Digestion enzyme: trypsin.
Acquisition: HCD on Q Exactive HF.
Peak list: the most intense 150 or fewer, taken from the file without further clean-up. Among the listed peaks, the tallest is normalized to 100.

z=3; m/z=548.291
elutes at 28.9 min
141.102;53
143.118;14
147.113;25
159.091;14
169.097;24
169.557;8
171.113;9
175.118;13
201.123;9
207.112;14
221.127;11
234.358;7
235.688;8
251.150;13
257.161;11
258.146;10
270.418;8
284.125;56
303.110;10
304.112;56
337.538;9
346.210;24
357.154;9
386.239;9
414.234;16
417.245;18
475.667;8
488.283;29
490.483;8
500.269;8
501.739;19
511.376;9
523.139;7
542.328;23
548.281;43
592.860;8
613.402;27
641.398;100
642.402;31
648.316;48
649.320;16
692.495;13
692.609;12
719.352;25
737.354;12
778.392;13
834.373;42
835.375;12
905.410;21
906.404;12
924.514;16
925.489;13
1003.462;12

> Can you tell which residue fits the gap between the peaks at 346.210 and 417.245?
Peak-to-peak difference 71.035; matches alanine (A), residue mass 71.037.

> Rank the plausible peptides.
* KVGLSGVPADAC(cam)AAAQK (99%)

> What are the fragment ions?
141.102 int. PA-CO | 143.118 int. GL-CO | 147.113 y1+ | 169.097 int. PA | 171.113 int. GL | 201.123 int. LS | 257.161 y2-H2O+ | 258.146 y2-NH3+ | 284.125 int. PAD | 303.110 int. AC(cam)A | 346.210 y3+ | 417.245 y4+ | 488.283 y5+ | 501.739 y10++ | 542.328 b6+ | 613.402 a7+ | 641.398 b7+ | 642.402 b7+ isotope | 648.316 y6+ | 649.320 y6+ isotope | 719.352 y7+ | 834.373 y8+ | 835.375 y8+ isotope | 905.410 y9+ | 924.514 b10+